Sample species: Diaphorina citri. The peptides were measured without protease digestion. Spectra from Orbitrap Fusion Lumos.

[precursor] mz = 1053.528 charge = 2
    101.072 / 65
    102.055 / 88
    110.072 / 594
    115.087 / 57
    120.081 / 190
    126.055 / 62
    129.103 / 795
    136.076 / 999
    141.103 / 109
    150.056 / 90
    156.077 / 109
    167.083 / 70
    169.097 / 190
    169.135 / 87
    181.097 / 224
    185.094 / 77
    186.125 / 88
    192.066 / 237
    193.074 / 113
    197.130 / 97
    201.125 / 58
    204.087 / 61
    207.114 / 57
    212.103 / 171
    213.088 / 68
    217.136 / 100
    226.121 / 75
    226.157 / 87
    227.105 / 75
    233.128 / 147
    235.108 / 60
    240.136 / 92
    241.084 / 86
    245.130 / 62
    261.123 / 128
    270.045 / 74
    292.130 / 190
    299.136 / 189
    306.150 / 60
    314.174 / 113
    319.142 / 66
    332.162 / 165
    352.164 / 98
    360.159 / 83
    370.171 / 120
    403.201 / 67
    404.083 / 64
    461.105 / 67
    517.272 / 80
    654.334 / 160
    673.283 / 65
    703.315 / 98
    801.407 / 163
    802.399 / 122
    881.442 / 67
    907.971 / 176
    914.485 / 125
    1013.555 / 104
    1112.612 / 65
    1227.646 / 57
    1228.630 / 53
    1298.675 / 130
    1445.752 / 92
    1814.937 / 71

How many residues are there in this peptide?
18 residues.

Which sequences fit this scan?
YQPNSAFADVVIFHQNKQ (confident)

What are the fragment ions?
136.076 immonium Y | 110.072 immonium H | 120.081 immonium F | 292.130 b2 | 299.136 internal PNS | 907.971 y16++ | 801.407 y6 | 654.334 y5 | 1298.675 y11 | 914.485 y7 | 802.399 y14++ | 370.171 internal PNSA | 314.174 internal DVV | 1013.555 y8 | 1445.752 y12 | 517.272 y4 | 1814.937 y16 | 1112.612 y9 | 101.072 immonium Q | 1227.646 y10